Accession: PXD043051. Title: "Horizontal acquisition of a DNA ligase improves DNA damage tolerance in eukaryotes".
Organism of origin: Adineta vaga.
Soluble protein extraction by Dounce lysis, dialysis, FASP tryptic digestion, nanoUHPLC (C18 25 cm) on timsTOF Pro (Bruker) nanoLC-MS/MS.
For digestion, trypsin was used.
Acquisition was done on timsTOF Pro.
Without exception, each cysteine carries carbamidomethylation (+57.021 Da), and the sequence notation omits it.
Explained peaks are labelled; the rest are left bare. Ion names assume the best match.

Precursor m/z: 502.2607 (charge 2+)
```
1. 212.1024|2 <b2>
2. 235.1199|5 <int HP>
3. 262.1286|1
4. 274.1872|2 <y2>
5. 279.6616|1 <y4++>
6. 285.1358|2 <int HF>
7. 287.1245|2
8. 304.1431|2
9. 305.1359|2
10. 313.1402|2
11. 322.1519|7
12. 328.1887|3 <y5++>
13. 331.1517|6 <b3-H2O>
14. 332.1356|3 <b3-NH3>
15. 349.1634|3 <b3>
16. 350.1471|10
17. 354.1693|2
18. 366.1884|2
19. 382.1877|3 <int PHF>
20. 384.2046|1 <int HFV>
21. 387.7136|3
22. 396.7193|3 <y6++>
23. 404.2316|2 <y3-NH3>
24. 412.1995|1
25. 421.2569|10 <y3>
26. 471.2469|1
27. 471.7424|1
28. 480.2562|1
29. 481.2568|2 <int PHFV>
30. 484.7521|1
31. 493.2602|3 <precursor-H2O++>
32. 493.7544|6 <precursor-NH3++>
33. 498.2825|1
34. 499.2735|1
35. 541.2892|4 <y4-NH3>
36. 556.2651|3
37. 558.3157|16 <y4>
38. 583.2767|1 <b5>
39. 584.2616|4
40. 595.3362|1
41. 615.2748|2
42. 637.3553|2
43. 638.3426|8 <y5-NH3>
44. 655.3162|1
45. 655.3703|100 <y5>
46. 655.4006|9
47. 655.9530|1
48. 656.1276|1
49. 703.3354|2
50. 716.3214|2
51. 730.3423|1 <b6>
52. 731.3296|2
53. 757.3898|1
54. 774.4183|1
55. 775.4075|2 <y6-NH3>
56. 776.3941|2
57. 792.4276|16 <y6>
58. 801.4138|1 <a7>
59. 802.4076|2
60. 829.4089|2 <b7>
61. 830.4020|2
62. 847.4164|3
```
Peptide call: QT(-18.01)HPHFVR
Confidence in the match: probable, 90%
PTMs: dehydration on T2 | Error: -7.9 ppm | Share of listed intensity explained: 72% | Neutral mass: 1002.507 Da